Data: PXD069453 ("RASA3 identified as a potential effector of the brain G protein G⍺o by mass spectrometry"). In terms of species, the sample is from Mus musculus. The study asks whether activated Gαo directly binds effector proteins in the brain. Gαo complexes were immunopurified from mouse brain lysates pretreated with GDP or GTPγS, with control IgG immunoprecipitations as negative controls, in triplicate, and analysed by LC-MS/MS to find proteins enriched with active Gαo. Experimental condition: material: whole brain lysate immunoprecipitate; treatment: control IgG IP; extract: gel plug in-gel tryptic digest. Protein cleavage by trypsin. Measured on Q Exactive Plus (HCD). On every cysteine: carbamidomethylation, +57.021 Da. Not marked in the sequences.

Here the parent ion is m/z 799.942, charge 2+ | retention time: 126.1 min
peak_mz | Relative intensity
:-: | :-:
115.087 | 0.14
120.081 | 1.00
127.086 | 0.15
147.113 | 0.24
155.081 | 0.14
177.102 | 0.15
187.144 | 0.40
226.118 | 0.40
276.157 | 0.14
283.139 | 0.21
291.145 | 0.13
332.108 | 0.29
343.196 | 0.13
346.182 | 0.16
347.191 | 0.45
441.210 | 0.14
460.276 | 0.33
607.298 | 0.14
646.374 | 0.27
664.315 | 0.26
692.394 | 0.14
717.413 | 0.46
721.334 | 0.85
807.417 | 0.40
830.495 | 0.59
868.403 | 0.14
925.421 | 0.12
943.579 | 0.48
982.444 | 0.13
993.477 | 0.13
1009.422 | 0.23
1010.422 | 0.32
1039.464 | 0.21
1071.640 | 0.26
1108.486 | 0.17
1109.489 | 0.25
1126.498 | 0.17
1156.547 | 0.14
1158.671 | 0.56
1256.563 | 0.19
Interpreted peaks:
147.113  y1 +K
276.157  y2 +E
347.191  y3 +A
460.276  y4 +I
646.374  y6 +SV
717.413  y7 +A
830.495  y8 +L
943.579  y9 +L
1071.640  y10 +Q
1158.671  y11 +S
692.394  y13²⁺ +PQ
441.210  b5
226.118  internal AGP
283.139  internal GPQ
Proposed sequence: SAGPQSQLLASVIAEK
Probability correct: 99%
Close rivals: n/a
Modifications: none
Chemical formula: C69H119N19O24
Calculated mass: 1597.8675 Da
Share of listed intensity explained: 42%
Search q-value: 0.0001
Protein match: Beta-adducin (Add2, Q9QYB8)
Species: Mus musculus
Order not fixed by the main ion series: S1-G3, P4-Q5, S11-V12
Probably co-isolated: GGGFGGGSSFGGGSGFSGGGFGGGGFGGGR [z=3] - y4 346.182, y7 607.298, y8 664.315, y9 721.334, y10 868.403, y11 925.421, y12 982.444, y13 1039.464, y14 1126.498